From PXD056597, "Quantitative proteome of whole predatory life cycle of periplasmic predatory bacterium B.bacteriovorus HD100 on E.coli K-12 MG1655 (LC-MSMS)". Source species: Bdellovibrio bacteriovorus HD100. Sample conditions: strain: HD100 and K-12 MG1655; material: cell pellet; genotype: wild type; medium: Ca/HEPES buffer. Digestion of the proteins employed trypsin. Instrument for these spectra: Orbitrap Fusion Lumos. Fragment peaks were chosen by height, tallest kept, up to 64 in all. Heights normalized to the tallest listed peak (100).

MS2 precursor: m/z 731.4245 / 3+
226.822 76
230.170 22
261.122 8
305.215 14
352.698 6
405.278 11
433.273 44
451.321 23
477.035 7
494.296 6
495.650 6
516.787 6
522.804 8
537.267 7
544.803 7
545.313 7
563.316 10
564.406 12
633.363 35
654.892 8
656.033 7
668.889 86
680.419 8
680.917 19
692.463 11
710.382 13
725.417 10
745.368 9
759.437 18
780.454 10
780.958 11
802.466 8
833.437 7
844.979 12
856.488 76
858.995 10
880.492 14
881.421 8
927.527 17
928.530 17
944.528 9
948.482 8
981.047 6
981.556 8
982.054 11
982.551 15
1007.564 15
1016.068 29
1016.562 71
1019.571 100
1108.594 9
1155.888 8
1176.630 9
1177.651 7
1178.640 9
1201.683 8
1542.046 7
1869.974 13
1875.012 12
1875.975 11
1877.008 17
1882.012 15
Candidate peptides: {"(tmtpro)-QAEAEK(tmtpro)APPVSISTR": "99%"}
Modifications: a TMTpro tag on the N-terminus and a TMTpro tag on K6 | Precursor mass error: +2.7 ppm | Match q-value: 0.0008 | Taxon: Bdellovibrio bacteriovorus | Residues the ladder does not order: A4-E5, P9-V10, I12-R15
Annotated peaks:
226.822 76 ?
230.170 22 ?
261.122 8 ?
305.215 14 intact tag
352.698 6 ?
405.278 11 a1
433.273 44 b1
451.321 23 ?
477.035 7 ?
494.296 6 internal PPVSI
495.650 6 ?
516.787 6 ?
522.804 8 ?
537.267 7 ?
544.803 7 ?
545.313 7 ?
563.316 10 y5
564.406 12 ?
633.363 35 ?
654.892 8 ?
656.033 7 ?
668.889 86 b7^2
680.419 8 y10^2
680.917 19 ?
692.463 11 ?
710.382 13 ?
725.417 10 parent-18^3
745.368 9 ?
759.437 18 y7
780.454 10 y12^2
780.958 11 y12^2 13C
802.466 8 ?
833.437 7 b5
844.979 12 y13^2
856.488 76 y8
858.995 10 b11^2
880.492 14 y14^2
881.421 8 ?
927.527 17 y9
928.530 17 y9 13C
944.528 9 ?
948.482 8 ?
981.047 6 ?
981.556 8 ?
982.054 11 ?
982.551 15 ?
1007.564 15 ?
1016.068 29 ?
1016.562 71 ?
1019.571 100 ?
1108.594 9 ?
1155.888 8 ?
1176.630 9 ?
1177.651 7 ?
1178.640 9 ?
1201.683 8 ?
1542.046 7 ?
1869.974 13 ?
1875.012 12 ?
1875.975 11 ?
1877.008 17 ?
1882.012 15 ?